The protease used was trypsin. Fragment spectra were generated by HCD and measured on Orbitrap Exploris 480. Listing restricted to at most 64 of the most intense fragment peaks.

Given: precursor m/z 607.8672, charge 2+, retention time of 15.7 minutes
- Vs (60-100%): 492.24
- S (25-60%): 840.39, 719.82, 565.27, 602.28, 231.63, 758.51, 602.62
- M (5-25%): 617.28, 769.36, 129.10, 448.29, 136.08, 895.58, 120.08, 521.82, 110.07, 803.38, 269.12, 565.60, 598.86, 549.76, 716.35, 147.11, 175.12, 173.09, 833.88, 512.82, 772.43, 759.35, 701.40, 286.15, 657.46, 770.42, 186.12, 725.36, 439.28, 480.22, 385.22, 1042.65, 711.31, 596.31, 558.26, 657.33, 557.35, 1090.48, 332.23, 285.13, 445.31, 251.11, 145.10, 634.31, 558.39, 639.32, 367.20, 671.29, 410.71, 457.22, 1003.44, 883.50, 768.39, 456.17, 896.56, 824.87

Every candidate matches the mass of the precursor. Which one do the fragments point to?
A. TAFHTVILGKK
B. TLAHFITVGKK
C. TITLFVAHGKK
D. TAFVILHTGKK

Result: A, TAFHTVILGKK.

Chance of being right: 99%
Marked peaks:
  147.11 y1
  332.23 y3
  445.31 y4
  558.39 y5
  657.46 y6
  758.51 y7
  895.58 y8
  448.29 y8++
  1042.65 y9
  521.82 y9++
  557.35 y10++
  173.09 b2
  457.22 b4
  558.26 b5
  657.33 b6
  770.42 b7
  883.50 b8
  129.10 y1-H2O
  439.28 y8-H2O++
  512.82 y9-H2O++
  639.32 b6-H2O
  145.10 a2
  598.86 prec-H2O++
  110.07 imm H
  120.08 imm F
Looks chimeric with: ERVPNEDYSVGDRMR (3+), giving y1 175.12, b2 286.15, b3 385.22, b5 596.31, b7 840.39, b8 1003.44, b9 1090.48